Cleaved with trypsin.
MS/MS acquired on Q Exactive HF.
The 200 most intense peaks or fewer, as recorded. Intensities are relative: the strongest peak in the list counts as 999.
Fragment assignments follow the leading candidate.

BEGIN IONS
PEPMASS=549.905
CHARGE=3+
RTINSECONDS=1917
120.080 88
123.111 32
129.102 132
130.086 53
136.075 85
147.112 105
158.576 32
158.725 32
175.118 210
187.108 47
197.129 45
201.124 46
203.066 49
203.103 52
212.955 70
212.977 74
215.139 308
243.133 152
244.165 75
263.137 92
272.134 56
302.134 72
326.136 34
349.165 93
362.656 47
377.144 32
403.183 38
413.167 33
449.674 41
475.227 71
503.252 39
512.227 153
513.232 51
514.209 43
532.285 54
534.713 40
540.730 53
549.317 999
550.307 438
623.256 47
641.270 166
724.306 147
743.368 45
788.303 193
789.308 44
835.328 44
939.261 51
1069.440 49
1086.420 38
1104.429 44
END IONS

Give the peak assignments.
136.075 [imm Y], 175.118 [y1], 187.108 [internal VS], 203.066 [internal SD], 215.139 [a2], 243.133 [b2], 302.134 [internal SDV], 349.165 [y2], 403.183 [internal DVST], 512.227 [y3], 513.232 [y3+i], 623.256 [y4-H2O], 641.270 [y4], 724.306 [y5-CH4SO], 788.303 [y5], 789.308 [y5+i]

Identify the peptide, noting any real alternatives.
LESDVSTQM(+15.99)EYC(+71.04)R
How sure: confident, 99%

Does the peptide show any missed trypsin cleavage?
It has none.

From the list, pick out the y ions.
y1, y2, y3, y4 and y5.